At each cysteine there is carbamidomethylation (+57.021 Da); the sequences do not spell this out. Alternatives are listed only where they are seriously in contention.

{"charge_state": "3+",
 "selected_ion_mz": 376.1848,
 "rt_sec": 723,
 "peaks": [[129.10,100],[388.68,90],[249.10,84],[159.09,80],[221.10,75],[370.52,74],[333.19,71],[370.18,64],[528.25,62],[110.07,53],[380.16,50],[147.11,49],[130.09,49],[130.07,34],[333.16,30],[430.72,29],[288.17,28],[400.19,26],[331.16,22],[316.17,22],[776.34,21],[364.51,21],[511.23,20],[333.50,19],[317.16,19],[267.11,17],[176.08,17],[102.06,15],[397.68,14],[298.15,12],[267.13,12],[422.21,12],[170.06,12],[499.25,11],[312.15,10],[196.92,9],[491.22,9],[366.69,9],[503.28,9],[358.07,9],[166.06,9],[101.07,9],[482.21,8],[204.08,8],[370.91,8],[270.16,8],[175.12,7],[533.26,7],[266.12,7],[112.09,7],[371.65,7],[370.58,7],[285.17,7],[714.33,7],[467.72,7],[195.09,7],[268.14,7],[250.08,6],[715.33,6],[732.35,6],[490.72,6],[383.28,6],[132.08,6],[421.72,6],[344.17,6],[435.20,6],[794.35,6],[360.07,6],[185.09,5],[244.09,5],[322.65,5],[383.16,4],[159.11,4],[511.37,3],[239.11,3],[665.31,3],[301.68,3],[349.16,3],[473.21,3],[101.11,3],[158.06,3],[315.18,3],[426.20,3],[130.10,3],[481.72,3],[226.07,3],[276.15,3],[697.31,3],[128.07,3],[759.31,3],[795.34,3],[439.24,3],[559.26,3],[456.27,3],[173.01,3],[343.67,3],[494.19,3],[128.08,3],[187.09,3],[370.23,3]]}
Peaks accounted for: 147.11 -> y1 | 333.19 -> y2 | 366.69 -> y5^2 | 430.72 -> y6^2 | 499.25 -> y7^2 | 267.11 -> b2 | 794.35 -> b6 | 397.68 -> b6^2 | 490.72 -> b7^2 | 129.10 -> y1-H2O | 130.09 -> y1-NH3 | 315.18 -> y2-H2O | 316.17 -> y2-NH3 | 559.26 -> y4-NH3 | 421.72 -> y6-H2O^2 | 422.21 -> y6-NH3^2 | 249.10 -> b2-H2O | 533.26 -> b4-H2O | 267.13 -> b4-H2O^2 | 331.16 -> b5-H2O^2 | 776.34 -> b6-H2O | 388.68 -> b6-H2O^2 | 481.72 -> b7-H2O^2 | 482.21 -> b7-NH3^2 | 102.06 -> a1 | 239.11 -> a2 | 370.18 -> prec-H2O^3 | 244.09 -> internal QD | 266.12 -> internal HQ | 285.17 -> internal QR | 400.19 -> internal RQD | 528.25 -> internal QRQD | 101.07 -> imm Q | 101.11 -> imm K | 110.07 -> imm H | 112.09 -> imm R-NH3 | 159.09 -> imm W | 370.52 -> prec-H2O^3 iso1
Top candidate: EHQRQDWK
Confidence: 0.98
Close rivals: none found
Modified residues: none
Calculated monoisotopic mass: 1125.5316 Da
Precursor mass error: +0.9 ppm
Share of listed intensity explained: 64%

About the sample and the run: Taxonomy: Homo sapiens. Conditions of this sample: strain: HEK293T; medium: DMEM with 10% fetal calf serum and 2 mM glutamine; method: Q Exactive, HCD, label-free. Cleaved with trypsin. Frag. method: HCD.